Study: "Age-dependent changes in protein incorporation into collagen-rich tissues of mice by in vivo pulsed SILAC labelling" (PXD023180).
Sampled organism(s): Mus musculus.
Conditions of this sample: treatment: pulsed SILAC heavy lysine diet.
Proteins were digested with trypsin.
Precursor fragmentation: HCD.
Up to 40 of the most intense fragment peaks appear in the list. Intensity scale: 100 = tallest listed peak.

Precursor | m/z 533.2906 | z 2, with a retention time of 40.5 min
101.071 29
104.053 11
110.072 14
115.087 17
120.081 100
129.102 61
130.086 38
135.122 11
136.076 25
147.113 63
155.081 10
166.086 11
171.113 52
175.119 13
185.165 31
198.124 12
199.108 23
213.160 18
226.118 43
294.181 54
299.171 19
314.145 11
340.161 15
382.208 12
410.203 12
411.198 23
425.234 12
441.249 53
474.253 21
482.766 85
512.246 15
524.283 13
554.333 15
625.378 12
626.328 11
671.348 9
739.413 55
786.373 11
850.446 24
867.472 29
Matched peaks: {"y(1)": 147.113, "y(2)": 294.181, "y(3)": 441.249, "y(4)": 554.333, "y(6)": 739.413, "y(7)": 867.472, "y(8)++": 482.766, "b(2)": 199.108, "b(5)": 512.246, "y(1)-H2O": 129.102, "y(1)-NH3": 130.086, "y(7)-NH3": 850.446, "y(8)-NH3++": 474.253, "a(2)": 171.113, "a(3)": 299.171, "prec-H2O++": 524.283, "PQ-CO internal": 198.124, "PQ internal": 226.118, "QNA internal": 314.145, "PQN internal": 340.161, "PQNA internal": 411.198, "PQNAIF internal": 671.348, "immonium Q": 101.071, "immonium F": 120.081}
Candidate sequences: {"TPQNAIFFK": 0.99}
Modifications: none | Error: +1.1 ppm | Backbone bonds with an ion: 7 of 8 | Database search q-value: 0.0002 | Protein: Wnt inhibitory factor 1 (Wif1, Q9WUA1) | Neutral mass: 1064.567 Da | Order not shown by the fragments: N4-A5